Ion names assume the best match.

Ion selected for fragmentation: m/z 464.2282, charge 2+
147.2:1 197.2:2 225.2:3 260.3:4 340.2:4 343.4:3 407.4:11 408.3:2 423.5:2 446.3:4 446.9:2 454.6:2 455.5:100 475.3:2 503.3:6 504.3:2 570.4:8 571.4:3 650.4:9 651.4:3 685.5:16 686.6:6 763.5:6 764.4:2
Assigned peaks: y1 (147.2), y2 (260.3), y3 (407.4), y4 (570.4), y5 (685.5), y5++ (343.4), b2-H2O (225.2), b3-H2O (340.2), b4-H2O (503.3), b5-H2O (650.4), b6-H2O (763.5), precursor-H2O++ (455.5), y3 13C (408.3), y4 13C (571.4), y5 13C (686.6)
Possible peptides: {"EIDYM(ox)LK": 0.99}
Calculated mass: 926.4419 Da
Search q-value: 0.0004
Measured neutral mass: 926.442 Da
Order taken from the database: E1-I2

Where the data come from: The sample is from Selaginella moellendorffii. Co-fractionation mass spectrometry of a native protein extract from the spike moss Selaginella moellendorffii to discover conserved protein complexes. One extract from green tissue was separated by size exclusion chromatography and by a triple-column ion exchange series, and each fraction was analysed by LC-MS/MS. Sample details: run type: fraction series; material: green tissue; extract: native protein extract, size exclusion chromatography; fraction: SEC fraction 05. Proteolysis: trypsin. The instrument used was Orbitrap Fusion Lumos. Expect fragment mass errors of up to 0.5 m/z.